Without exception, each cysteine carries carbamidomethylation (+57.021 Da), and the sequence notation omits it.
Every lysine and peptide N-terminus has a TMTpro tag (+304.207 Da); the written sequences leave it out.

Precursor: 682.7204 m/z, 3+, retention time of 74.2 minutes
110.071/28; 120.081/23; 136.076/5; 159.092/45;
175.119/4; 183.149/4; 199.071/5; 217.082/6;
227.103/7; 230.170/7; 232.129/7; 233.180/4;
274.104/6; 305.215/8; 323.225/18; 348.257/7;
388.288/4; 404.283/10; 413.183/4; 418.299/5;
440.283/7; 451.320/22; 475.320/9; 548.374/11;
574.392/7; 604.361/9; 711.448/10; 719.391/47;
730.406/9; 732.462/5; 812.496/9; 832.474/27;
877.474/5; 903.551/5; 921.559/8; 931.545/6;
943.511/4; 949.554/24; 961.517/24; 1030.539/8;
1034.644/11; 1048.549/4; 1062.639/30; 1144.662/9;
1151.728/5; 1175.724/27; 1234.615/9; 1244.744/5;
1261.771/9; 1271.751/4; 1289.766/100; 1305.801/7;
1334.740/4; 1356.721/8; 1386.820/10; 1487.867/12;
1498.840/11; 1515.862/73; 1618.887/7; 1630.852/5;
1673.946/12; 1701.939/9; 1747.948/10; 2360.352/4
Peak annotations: y2 232.129, b2 475.320, b3 574.392, b4 711.448, b5 812.496, b6 949.554, b7 1062.639, b8 1175.724, b9 1289.766, b10 1386.820, b11 1515.862, b12 1701.939, b6-H2O 931.545, b9-H2O 1271.751, b11-NH3 1498.840, a1 348.257, a6 921.559, a7 1034.644, a9 1261.771, a11 1487.867, a12 1673.946, PE internal 227.103, PEW internal 413.183, imm(H) 110.071, imm(W) 159.092, intact tag 305.215
Peptide candidates:
#1 AVVHTHLLNPEWLVN: 0.98
Calculated monoisotopic mass: 2045.1383 Da
Precursor error: +0.5 ppm
Backbone bonds with an ion: 12 of 14
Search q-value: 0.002
Protein: Clathrin heavy chain 1 (Cltc, P11442)
Taxon: Rattus norvegicus
Measured neutral mass: 2045.139 Da
Order not fixed by the main ion series: A1-V2, V14-N15

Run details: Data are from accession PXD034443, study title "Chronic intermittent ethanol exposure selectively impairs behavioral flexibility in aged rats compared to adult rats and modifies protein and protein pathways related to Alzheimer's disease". This one is from Rattus norvegicus. Conditions of this sample: material: hippocampus; time: aged (70 weeks old at start); tmt mix: ethanol gavage and water gavage rats; fraction: 9. Digestion: trypsin. Analysis was carried out on Q Exactive HF.